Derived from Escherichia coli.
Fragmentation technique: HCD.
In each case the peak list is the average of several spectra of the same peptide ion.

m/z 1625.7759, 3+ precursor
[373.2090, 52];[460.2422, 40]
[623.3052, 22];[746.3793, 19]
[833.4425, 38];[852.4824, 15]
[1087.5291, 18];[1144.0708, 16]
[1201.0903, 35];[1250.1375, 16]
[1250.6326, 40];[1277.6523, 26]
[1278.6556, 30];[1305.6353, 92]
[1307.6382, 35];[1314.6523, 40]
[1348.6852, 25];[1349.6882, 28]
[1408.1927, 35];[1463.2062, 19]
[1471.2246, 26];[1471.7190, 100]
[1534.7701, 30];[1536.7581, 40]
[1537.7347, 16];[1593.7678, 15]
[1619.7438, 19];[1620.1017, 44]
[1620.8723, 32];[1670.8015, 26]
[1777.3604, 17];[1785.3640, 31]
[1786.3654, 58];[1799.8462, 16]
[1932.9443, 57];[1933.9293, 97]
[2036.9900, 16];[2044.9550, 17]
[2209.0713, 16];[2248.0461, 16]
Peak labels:
y20 isotope 1933.9293
y13 1305.6353
y20 1932.9443
y3 373.2090
p-NH3+++ 1620.1017
y4 460.2422
y7 833.4425
b27++ 1408.1927
b12 1278.6556
b13 1349.6882
b33++ 1670.8015
y5 623.3052
p-H2O+++ 1619.7438
b28-H2O++ 1463.2062
b22++ 1087.5291
b35-NH3++ 1777.3604
b23++ 1144.0708
b21 2036.9900
Suggested sequence: RISN(deam)STSPTSFVAWGGGAGTTHLN(deam)VQWQPSGGVTEPGSSGSPIYSPEK
Chance of being right: 55%
Runners-up: RISNSTSPTSFVAWGGGAGTTHLN(deam)VQWQ(deam)PSGGVTEPGSSGSPIYSPEK (prob. 15%); RISN(deam)STSPTSFVAWGGGAGTTHLNVQWQ(deam)PSGGVTEPGSSGSPIYSPEK (prob. 10%); RISNSTSPTSFVAWGGGAGTTHLN(deam)VQ(deam)WQPSGGVTEPGSSGSPIYSPEK (prob. 5%); other (prob. 15%)
Too few site-determining ions to place the modification firmly.